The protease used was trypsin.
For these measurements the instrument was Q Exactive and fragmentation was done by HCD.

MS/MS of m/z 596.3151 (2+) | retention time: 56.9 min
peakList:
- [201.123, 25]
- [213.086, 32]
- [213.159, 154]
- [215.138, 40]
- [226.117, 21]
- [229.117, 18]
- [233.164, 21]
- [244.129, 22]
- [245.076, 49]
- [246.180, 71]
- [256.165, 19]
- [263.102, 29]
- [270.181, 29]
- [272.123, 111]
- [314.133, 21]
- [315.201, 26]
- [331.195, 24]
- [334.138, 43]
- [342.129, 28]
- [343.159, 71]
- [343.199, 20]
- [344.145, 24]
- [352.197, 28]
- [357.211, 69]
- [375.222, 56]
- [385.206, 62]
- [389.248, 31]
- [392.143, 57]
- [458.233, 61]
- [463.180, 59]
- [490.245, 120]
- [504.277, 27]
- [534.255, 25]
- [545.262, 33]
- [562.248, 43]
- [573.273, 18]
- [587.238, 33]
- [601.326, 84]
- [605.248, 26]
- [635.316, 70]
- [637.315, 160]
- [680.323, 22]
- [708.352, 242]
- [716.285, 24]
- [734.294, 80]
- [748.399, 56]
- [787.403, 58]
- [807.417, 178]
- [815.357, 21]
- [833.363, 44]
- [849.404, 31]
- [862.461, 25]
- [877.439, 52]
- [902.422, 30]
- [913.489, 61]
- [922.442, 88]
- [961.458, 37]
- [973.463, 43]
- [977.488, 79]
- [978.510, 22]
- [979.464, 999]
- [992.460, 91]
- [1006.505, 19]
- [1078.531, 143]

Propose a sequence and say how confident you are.
LVGDVAFDEVK
Confidence: 0.99
Not ruled out: n/a

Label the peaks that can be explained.
201.123 = internal-EV-CO, 213.159 = b2, 229.117 = internal-EV, 245.076 = internal-DE, 246.180 = y2, 263.102 = internal-FD, 270.181 = b3, 272.123 = internal-VGD, 334.138 = internal-AFD, 343.159 = internal-GDVA, 344.145 = internal-DEV, 357.211 = y3-H2O, 375.222 = y3, 385.206 = b4, 392.143 = internal-FDE, 463.180 = internal-AFDE, 490.245 = y4, 637.315 = y5, 708.352 = y6, 807.417 = y7, 922.442 = y8, 961.458 = y9-H2O, 979.464 = y9, 1078.531 = y10